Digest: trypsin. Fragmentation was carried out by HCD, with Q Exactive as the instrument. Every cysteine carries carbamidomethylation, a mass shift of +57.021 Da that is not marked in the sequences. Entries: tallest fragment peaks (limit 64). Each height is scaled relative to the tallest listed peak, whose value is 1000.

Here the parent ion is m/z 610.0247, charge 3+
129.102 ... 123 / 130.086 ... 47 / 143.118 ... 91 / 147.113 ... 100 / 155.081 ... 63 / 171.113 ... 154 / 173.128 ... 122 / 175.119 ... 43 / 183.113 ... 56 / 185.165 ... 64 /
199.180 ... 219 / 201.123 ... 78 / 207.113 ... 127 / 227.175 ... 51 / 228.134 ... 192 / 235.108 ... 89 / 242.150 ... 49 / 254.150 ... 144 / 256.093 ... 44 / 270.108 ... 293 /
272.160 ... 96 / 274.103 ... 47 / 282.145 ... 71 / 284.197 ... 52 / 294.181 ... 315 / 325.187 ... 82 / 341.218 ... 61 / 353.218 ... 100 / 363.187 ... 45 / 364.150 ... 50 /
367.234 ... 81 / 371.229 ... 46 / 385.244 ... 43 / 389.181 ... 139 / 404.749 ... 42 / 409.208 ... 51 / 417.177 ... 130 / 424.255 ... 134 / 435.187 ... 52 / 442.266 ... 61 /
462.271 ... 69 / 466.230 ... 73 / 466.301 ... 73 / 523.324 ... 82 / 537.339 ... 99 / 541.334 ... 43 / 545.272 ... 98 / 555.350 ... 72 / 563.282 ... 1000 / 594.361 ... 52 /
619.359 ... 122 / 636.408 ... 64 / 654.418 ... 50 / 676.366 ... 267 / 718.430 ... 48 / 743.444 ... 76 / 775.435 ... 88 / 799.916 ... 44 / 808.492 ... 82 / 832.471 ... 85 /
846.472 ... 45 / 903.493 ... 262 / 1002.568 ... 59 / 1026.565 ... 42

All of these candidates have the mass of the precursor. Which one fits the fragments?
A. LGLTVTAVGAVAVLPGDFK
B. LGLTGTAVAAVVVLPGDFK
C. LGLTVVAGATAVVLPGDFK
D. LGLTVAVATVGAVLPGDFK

Choice D, LGLTVAVATVGAVLPGDFK.

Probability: 99%
Fragment assignments:
129.102  y1-H2O
130.086  y1-NH3
143.118  a2
147.113  y1
155.081  internal PG
171.113  b2
173.128  internal TV-CO
183.113  internal TV-H2O
201.123  internal TV
228.134  internal VGA
242.150  internal AVA
254.150  internal GLT-H2O
270.108  internal PGD
272.160  internal GLT
282.145  y5++
284.197  b3
294.181  y2
341.218  internal VAVA
367.234  b4-H2O
371.229  internal GLTV
385.244  b4
409.208  y3
417.177  internal PGDF
466.230  y4
466.301  b5-H2O
537.339  b6-H2O
545.272  y5-H2O
555.350  b6
563.282  y5
636.408  b7-H2O
654.418  b7
676.366  y6
775.435  y7
808.492  b9-H2O
846.472  y8
903.493  y9
1002.568  y10